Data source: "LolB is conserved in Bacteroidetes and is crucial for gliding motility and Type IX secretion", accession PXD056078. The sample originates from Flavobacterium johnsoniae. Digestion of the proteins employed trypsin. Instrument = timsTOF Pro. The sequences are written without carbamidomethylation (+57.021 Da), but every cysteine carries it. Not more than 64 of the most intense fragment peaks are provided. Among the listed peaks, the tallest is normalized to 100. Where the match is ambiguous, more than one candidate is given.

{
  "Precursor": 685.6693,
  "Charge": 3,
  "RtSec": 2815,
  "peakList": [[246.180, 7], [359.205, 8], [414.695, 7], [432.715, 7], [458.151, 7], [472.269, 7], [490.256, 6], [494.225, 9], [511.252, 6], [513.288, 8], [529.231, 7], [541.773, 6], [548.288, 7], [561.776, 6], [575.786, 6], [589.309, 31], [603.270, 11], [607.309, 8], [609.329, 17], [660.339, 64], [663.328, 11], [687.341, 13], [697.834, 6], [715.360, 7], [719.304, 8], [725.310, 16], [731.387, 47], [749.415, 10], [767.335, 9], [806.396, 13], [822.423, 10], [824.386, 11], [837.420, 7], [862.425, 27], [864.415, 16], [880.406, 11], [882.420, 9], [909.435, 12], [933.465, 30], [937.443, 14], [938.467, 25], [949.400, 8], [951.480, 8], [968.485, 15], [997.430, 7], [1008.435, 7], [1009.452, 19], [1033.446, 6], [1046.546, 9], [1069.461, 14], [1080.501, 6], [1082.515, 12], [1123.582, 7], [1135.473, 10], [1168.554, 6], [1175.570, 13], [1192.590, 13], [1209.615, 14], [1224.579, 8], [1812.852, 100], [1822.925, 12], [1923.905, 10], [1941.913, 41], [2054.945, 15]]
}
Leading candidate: LESDASN(deam)KYLAMAAWLDR (65%); LESDASNKYLAMAAWLDR picked at isotope +1 (20%)
The extra dalton could be deamidation or an isotope peak.
Source protein: Ferritin (SAMN05444388_109126, A0A1M5S586)
Fragment annotation for the leading candidate:
414.695,b8-H2O++
494.225,int. SN(deam)KY
561.776,b10++
589.309,y4
603.270,b6
660.339,y5
731.387,y6
862.425,y7
933.465,y8
1009.452,b9
1046.546,y9
1175.570,b11-H2O
1192.590,y10-NH3
1209.615,y10
1812.852,y16
1923.905,y17-H2O
1941.913,y17